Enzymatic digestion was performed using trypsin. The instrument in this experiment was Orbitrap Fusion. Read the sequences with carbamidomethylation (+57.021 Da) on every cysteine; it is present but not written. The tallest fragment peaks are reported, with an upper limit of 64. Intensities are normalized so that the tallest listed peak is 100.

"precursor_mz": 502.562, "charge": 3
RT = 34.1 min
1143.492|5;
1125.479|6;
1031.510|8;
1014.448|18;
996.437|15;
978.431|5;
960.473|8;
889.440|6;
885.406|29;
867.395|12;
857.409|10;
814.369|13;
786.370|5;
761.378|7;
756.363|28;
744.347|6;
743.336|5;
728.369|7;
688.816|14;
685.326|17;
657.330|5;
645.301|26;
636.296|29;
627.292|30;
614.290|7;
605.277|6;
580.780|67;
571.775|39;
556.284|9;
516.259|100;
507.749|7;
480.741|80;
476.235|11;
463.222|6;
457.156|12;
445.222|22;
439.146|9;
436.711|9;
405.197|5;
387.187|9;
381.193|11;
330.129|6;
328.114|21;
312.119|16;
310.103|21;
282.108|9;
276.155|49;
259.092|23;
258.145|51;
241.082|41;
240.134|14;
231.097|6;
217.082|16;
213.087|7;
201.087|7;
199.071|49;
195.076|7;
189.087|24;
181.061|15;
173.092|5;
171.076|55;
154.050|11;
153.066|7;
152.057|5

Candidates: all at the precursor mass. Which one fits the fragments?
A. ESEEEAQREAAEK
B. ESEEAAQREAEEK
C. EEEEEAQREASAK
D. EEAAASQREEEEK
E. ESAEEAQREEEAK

B: ESEEAAQREAEEK. Matched b and y ions per candidate: 7 for A, 16 for B, 2 for C, 5 for D and 11 for E.

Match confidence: 99%
Interpreted peaks: 173.092 = internal-EA-CO | 189.087 = a2 | 199.071 = b2-H2O | 201.087 = internal-EA | 217.082 = b2 | 231.097 = internal-EE-CO | 241.082 = internal-EE-H2O | 258.145 = y2-H2O | 259.092 = internal-EE | 276.155 = y2 | 312.119 = internal-EEA-H2O | 328.114 = b3-H2O | 330.129 = internal-EEA | 381.193 = y6++ | 387.187 = y3-H2O | 405.197 = y3 | 436.711 = y7-NH3++ | 445.222 = y7++ | 457.156 = b4-H2O | 476.235 = y4 | 480.741 = y8++ | 507.749 = y9-NH3++ | 516.259 = y9++ | 571.775 = y10-H2O++ | 580.780 = y10++ | 605.277 = y5 | 636.296 = y11-H2O++ | 645.301 = y11++ | 688.816 = y12++ | 744.347 = y6-NH3 | 761.378 = y6 | 889.440 = y7 | 960.473 = y8 | 1031.510 = y9